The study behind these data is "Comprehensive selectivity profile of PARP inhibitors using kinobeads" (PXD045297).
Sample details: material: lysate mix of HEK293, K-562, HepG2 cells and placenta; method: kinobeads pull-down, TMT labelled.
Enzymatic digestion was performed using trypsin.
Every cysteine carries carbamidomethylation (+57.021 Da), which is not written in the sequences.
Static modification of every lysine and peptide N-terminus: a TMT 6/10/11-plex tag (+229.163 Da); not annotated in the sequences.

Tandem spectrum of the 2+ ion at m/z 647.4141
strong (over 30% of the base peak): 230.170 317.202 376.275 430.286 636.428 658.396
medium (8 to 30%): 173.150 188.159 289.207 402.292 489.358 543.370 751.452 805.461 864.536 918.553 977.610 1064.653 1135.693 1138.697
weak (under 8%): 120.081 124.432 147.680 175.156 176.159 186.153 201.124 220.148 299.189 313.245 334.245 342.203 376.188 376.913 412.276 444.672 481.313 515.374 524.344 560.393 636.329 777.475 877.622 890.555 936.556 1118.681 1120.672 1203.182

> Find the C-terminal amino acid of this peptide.
Lysine (K)

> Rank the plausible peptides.
SLLDFLK
How sure: confident

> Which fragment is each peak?
imm F = 120.08 | intact tag = 230.17 | a_1+ = 289.21 | b_1+ = 317.20 | internal LLD = 342.20 | internal LDF = 376.19 | y_1+ = 376.28 | a_2+ = 402.29 | b_2-H2O+ = 412.28 | b_2+ = 430.29 | y_2+ = 489.36 | a_3+ = 515.37 | b_3+ = 543.37 | y_3+ = 636.43 | b_4+ = 658.40 | y_4+ = 751.45 | a_5+ = 777.48 | b_5+ = 805.46 | y_5+ = 864.54 | a_6+ = 890.56 | b_6+ = 918.55 | y_6+ = 977.61

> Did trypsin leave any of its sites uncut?
None present.

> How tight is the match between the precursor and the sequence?
Using the theoretical m/z of 647.4128, one obtains an error of +2.1 ppm.